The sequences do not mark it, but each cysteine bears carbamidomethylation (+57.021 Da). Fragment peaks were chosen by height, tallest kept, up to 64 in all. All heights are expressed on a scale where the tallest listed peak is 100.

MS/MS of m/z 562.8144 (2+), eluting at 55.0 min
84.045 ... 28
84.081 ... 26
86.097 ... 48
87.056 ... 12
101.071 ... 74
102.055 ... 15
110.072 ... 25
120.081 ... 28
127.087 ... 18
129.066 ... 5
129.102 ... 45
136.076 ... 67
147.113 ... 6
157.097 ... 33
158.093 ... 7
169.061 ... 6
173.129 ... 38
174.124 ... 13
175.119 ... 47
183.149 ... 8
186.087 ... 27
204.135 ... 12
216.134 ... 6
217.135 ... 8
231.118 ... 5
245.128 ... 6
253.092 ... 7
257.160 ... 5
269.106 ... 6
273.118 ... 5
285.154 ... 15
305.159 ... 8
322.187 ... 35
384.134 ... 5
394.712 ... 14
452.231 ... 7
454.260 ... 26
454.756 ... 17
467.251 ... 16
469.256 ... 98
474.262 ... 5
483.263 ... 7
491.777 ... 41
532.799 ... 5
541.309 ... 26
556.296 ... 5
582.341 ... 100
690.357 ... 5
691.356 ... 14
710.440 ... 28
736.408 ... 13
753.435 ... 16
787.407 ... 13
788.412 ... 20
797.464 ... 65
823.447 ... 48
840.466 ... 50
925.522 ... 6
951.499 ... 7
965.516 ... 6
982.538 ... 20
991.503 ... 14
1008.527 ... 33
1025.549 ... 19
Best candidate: VGQSK(carb)IFFR [0.90]
Mods: carbamylation on K5
Theoretical neutral mass: 1123.6138 Da
Bonds covered: 8 of 8
Protein: Myosin motor domain-containing protein (DPMN_026642, A0A9D4RDQ0)
Location: 656-664
Order taken from the database: none
Peak assignments: 84.05 imm(Q-NH3); 86.10 imm(L/I); 101.07 imm(Q); 120.08 imm(F); 129.10 a2; 157.10 b2; 158.09 y1-NH3; 175.12 y1; 186.09 int(GQ); 257.16 a3; 273.12 int(GQS); 285.15 b3; 305.16 y2-NH3; 322.19 y2; 452.23 y3-NH3; 467.25 b8-NH3++; 469.26 y3; 582.34 y4; 736.41 y5-NH3; 753.44 y5; 823.45 y6-NH3; 840.47 y6; 951.50 y7-NH3; 1008.53 y8-NH3; 1025.55 y8

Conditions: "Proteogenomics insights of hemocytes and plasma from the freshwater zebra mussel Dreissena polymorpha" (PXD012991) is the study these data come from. Organism(s): Dreissena polymorpha. The sample was digested using trypsin. The instrument was Q Exactive.